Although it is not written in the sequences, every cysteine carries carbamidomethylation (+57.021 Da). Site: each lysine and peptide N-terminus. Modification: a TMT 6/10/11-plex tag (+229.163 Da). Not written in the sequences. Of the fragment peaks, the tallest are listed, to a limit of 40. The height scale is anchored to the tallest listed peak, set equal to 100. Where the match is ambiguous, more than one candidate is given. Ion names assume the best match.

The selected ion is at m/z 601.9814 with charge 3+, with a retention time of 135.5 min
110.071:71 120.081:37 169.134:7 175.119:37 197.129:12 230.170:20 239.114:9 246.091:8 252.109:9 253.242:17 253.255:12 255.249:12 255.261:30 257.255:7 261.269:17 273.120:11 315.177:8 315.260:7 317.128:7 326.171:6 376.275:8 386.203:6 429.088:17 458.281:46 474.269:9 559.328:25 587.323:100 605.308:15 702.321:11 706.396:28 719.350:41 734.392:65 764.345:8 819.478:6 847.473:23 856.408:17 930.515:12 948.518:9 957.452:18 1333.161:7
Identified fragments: 587.323 [b3] | 110.071 [imm(H)] | 734.392 [b4] | 458.281 [b2] | 719.350 [y6] | 175.119 [y1] | 120.081 [imm(F)] | 706.396 [a4] | 559.328 [a3] | 847.473 [b5] | 230.170 [whole tag] | 957.452 [y8] | 856.408 [y7] | 605.308 [y5] | 930.515 [b6-H2O] | 702.321 [y6-NH3] | 273.120 [y2-NH3] | 239.114 [int. TH] | 474.269 [y4] | 252.109 [int. HN] | 948.518 [b6] | 246.091 [int. NM] | 317.128 [int. NMA] | 315.260 [a1] | 386.203 [y3-NH3] | 819.478 [a5]
Candidates:
  LDEFITHNMALDR	0.99
Modifications: only the fixed ones
Chemical formula: C76[13C]4H127N20[15N]O24S
Precursor mass error: +2.0 ppm
Backbone bonds with an ion: 9 of 12
Measured neutral mass: 1802.922 Da
Stretches of unproven order: L1-D2, A10-D12

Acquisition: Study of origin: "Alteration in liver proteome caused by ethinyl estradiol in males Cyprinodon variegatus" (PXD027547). The sample derives from Cyprinodon variegatus. The sample: run type: fraction series; material: liver; sex: male; TMT mix: 5 ethinyl estradiol 100 ng/L pools and 5 solvent control (DMSO) pools; time: 7 days exposure. Enzyme: trypsin. Instrument = LTQ Orbitrap Elite.